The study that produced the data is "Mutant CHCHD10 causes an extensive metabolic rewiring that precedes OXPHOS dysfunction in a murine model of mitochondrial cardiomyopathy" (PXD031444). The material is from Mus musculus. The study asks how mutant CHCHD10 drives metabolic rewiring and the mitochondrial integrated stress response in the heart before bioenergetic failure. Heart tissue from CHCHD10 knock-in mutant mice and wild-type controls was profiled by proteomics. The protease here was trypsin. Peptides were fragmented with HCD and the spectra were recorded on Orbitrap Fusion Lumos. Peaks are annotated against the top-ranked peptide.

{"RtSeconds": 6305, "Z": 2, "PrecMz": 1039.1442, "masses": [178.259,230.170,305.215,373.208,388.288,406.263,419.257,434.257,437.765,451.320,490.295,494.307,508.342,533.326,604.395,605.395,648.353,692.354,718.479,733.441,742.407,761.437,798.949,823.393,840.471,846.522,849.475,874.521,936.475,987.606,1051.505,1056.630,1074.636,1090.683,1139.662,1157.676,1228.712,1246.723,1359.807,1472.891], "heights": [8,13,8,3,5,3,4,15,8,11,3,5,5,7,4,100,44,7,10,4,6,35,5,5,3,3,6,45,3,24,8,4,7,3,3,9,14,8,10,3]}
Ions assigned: y1 451.320; y2 508.342; y3 605.395; y4 718.479; y8 1090.683; b1 434.257; b2 533.326; b3 648.353; b4 761.437; b5 874.521; b6 987.606; b7 1074.636; b9 1246.723; b10 1359.807; b11 1472.891; b7-H2O 1056.630; b8-H2O 1157.676; b9-H2O 1228.712; a1 406.263; a4 733.441; a5 846.522; int(ISTA) 373.208; whole tag 305.215
Peptide candidates:
#1 [TMTpro]-EVDILISTALIPGK[TMTpro], probability 99%
Explained intensity: 80%; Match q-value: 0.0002; Protein: NAD(P) transhydrogenase, mitochondrial (Nnt, Q61941); Residues: 310-323; Organism: Mus musculus; Residues the ladder does not order: T8-A9